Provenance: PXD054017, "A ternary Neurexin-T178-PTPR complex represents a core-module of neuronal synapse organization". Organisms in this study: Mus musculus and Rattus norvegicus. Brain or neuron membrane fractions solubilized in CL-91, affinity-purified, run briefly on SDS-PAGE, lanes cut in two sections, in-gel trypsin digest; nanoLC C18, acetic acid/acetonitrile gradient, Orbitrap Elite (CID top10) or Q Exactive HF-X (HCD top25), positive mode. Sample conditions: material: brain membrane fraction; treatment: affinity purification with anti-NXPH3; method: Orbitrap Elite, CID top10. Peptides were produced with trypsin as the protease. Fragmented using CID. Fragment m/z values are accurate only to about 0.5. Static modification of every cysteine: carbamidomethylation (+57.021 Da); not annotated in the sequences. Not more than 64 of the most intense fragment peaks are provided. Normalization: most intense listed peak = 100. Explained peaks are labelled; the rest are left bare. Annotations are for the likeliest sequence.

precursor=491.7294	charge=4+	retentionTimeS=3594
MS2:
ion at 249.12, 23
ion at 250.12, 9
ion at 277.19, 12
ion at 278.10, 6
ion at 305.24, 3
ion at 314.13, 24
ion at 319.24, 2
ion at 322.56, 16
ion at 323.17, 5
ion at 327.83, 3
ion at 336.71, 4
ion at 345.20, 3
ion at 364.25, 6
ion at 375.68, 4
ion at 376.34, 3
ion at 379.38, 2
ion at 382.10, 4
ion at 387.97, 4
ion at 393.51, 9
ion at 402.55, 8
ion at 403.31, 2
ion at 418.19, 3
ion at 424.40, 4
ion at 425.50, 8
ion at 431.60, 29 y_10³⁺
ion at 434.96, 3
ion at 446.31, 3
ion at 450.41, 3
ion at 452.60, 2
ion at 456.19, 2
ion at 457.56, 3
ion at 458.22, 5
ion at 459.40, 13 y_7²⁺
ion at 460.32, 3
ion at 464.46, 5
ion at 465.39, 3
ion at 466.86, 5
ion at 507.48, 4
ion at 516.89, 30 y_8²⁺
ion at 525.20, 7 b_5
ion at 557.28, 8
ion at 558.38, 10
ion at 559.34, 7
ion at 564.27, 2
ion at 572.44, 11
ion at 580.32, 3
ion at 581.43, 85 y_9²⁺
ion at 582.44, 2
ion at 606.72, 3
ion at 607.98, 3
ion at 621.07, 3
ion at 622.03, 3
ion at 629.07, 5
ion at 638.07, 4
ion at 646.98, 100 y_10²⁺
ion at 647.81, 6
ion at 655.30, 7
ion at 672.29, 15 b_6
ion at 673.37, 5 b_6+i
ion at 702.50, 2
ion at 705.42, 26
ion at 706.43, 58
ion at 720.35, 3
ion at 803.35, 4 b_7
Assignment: SHENGFMEDLDKTWVR (secure, 99%)
Modifications: none
Molecular formula: C85H126N24O28S
Calculated monoisotopic mass: 1962.8894 Da
Explained intensity: 43%
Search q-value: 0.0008
Neutral mass: 1962.888 Da
Stretches of unproven order: S1-G5, L10-R16